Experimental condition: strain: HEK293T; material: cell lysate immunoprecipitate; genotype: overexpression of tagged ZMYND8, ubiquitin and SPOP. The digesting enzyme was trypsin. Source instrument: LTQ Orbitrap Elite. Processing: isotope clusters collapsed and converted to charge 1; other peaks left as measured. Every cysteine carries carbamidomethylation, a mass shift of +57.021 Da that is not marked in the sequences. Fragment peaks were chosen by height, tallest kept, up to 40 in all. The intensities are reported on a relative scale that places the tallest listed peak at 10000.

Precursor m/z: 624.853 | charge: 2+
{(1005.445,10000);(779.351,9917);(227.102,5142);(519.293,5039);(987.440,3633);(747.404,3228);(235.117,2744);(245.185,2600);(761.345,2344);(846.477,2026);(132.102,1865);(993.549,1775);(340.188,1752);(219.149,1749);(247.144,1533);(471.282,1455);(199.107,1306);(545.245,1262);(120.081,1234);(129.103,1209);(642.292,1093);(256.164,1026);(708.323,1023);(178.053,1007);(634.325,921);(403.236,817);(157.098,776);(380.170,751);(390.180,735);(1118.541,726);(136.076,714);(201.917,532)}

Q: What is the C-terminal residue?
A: Lysine, written K.

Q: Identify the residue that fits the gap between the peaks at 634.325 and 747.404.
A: With a residue mass of 113.084, leucine or isoleucine (L/I) matches the gap of 113.079.

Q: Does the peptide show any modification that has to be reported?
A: No modifications to list.

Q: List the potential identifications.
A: {"GVVFVIDPGFAK": "confident, 99%"}

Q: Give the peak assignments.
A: 519.293 [y5]; 747.404 [y7]; 846.477 [y8]; 993.549 [y9]; 120.081 [Imm-F]; 129.103 [a2]; 256.164 [b3]; 634.325 [y6]; 403.236 [b4]; 157.098 [b2]